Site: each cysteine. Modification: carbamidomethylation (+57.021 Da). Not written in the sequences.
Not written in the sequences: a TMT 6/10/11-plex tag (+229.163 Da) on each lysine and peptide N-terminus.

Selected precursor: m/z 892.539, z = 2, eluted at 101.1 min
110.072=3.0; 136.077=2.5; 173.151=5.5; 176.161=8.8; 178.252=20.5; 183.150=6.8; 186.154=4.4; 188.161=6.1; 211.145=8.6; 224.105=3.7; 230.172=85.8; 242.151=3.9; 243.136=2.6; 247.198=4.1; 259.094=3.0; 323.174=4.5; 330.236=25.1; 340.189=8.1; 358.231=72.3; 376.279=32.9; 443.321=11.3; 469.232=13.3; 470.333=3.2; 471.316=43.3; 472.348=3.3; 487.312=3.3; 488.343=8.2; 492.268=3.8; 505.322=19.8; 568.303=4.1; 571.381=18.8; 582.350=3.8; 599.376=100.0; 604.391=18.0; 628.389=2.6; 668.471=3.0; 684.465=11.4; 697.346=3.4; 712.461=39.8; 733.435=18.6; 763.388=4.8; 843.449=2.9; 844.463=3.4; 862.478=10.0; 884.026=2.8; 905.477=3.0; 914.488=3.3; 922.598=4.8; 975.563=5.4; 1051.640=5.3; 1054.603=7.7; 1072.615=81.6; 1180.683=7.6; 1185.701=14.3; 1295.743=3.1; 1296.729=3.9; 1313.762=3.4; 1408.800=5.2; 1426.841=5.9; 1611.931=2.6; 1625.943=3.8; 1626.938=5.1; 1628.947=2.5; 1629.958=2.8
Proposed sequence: QLQLPLEEVEK [99%]
Mods: only the fixed ones | Formula: C75[13C]8H140N16[15N]2O24 | Calculated monoisotopic mass: 1783.0497 Da | Share of listed intensity explained: 86% | Backbone bonds with an ion: 10 of 10 | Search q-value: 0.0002 | From protein: RNA polymerase, sigma 54 subunit, RpoN (Dhaf_4719, B8FXW3) | Protein positions: 163-173 | Protein's organism: Desulfitobacterium hafniense | Order not fixed by the main ion series: none
Interpreted peaks:
110.072=3.0 [n/a]; 136.077=2.5 [n/a]; 173.151=5.5 [n/a]; 176.161=8.8 [n/a]; 178.252=20.5 [n/a]; 183.150=6.8 [int. LP-CO]; 186.154=4.4 [n/a]; 188.161=6.1 [n/a]; 211.145=8.6 [int. LP]; 224.105=3.7 [n/a]; 230.172=85.8 [intact tag]; 242.151=3.9 [int. LQ]; 243.136=2.6 [int. LE]; 247.198=4.1 [n/a]; 259.094=3.0 [int. EE]; 323.174=4.5 [n/a]; 330.236=25.1 [a1]; 340.189=8.1 [int. PLE]; 358.231=72.3 [b1]; 376.279=32.9 [y1]; 443.321=11.3 [a2]; 469.232=13.3 [int. PLEE]; 470.333=3.2 [n/a]; 471.316=43.3 [b2]; 472.348=3.3 [n/a]; 487.312=3.3 [y2-H2O]; 488.343=8.2 [n/a]; 492.268=3.8 [n/a]; 505.322=19.8 [y2]; 568.303=4.1 [int. PLEEV]; 571.381=18.8 [a3]; 582.350=3.8 [b3-NH3]; 599.376=100.0 [b3]; 604.391=18.0 [y3]; 628.389=2.6 [n/a]; 668.471=3.0 [n/a]; 684.465=11.4 [a4]; 697.346=3.4 [int. PLEEVE]; 712.461=39.8 [b4]; 733.435=18.6 [y4]; 763.388=4.8 [n/a]; 843.449=2.9 [n/a]; 844.463=3.4 [y5-H2O]; 862.478=10.0 [y5]; 884.026=2.8 [precursor-NH3++]; 905.477=3.0 [n/a]; 914.488=3.3 [n/a]; 922.598=4.8 [b6]; 975.563=5.4 [y6]; 1051.640=5.3 [b7]; 1054.603=7.7 [y7-H2O]; 1072.615=81.6 [y7]; 1180.683=7.6 [b8]; 1185.701=14.3 [y8]; 1295.743=3.1 [y9-H2O]; 1296.729=3.9 [y9-NH3]; 1313.762=3.4 [y9]; 1408.800=5.2 [b10]; 1426.841=5.9 [y10]; 1611.931=2.6 [n/a]; 1625.943=3.8 [n/a]; 1626.938=5.1 [n/a]; 1628.947=2.5 [n/a]; 1629.958=2.8 [n/a]

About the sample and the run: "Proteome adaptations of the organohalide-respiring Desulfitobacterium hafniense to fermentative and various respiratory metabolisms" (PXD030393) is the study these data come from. The sample was taken from Desulfitobacterium hafniense DCB-2. Sample details: strain: DCB-2; material: cells; extract: OFF-Gel peptide fraction; fraction: 02. The proteins underwent trypsin digestion. The measurements used Orbitrap Fusion Lumos as the mass spectrometer and HCD for fragmentation.